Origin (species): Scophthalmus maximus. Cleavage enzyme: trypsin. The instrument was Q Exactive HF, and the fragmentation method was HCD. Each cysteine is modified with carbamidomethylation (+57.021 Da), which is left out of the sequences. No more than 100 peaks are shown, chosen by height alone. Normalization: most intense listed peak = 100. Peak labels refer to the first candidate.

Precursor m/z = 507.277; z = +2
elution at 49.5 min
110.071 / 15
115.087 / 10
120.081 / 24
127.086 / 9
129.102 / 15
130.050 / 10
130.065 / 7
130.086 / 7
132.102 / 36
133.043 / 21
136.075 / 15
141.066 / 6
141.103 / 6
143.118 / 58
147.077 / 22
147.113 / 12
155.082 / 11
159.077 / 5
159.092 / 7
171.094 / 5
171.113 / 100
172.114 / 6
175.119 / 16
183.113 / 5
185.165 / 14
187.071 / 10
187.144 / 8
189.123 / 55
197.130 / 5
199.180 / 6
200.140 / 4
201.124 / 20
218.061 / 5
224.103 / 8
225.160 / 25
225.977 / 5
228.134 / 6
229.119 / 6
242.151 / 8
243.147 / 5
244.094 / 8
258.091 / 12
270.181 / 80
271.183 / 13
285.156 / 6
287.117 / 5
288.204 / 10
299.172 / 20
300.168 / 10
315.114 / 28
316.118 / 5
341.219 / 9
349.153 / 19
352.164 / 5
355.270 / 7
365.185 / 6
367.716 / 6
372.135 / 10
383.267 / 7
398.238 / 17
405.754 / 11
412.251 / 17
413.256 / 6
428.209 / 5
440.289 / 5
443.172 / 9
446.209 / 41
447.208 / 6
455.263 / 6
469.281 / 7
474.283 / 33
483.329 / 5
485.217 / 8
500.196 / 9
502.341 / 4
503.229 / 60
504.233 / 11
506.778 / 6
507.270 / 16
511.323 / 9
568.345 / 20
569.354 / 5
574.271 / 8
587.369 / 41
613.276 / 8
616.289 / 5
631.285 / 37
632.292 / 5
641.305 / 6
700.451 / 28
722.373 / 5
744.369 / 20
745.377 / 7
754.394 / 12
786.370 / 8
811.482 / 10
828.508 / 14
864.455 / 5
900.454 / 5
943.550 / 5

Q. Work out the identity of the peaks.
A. y1 132.102, y2 189.123, y3 349.153, y4 446.209, y5 503.229, y6 574.271, y7 631.285, y8 744.369, b2 171.113, b3 270.181, b4 383.267, b5 440.289, b6 511.323, b7 568.345, a2 143.118, a4 355.270, a6 483.329, int GP-CO 127.086, int GP 155.082, int CG 218.061, int IGA 242.151, int PC 258.091, int IGAG 299.172, int GPC 315.114, int AVIG 341.219, int GPCG 372.135, imm C(cam) 133.043, b2 isotope 172.114, b3 isotope 271.183, int GPC isotope 316.118, y4 isotope 447.208, y5 isotope 504.233, b7 isotope 569.354, y7 isotope 632.292, y8 isotope 745.377

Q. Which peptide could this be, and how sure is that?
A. VAVIGAGPCGL
ID confidence: firm

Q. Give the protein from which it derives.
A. Flavin-containing monooxygenase (SMAX5B_017607, A0A2U9C3Z0), residues 292 to 302.